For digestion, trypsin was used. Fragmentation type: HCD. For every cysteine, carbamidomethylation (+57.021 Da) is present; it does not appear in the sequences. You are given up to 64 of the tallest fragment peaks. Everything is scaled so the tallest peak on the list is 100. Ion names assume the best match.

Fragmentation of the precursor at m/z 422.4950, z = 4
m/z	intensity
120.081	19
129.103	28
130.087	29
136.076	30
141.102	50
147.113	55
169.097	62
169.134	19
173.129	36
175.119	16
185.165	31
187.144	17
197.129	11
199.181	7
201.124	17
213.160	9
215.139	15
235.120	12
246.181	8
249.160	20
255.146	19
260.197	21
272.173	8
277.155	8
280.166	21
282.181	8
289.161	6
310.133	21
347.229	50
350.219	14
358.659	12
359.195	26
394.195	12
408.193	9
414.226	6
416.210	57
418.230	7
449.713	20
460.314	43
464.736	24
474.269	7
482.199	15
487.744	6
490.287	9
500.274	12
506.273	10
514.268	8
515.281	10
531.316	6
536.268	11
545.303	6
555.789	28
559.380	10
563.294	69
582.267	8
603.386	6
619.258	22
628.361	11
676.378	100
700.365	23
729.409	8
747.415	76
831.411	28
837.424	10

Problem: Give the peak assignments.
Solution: 147.113: y1 | 260.197: y2 | 347.229: y3 | 460.314: y4 | 559.380: y5 | 213.160: b2 | 350.219: b3 | 831.411: b8 | 416.210: b8²⁺ | 464.736: b9²⁺ | 514.268: b10²⁺ | 129.103: y1-H2O | 130.087: y1-NH3 | 555.789: b11-H2O²⁺ | 185.165: a2

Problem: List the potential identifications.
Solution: LVHGATHDPVTVISIK (very strong)

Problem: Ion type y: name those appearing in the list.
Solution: y1, y2, y3, y4 and y5.

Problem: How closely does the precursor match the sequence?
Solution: Against the calculated m/z of 422.4939, the error is +2.6 ppm.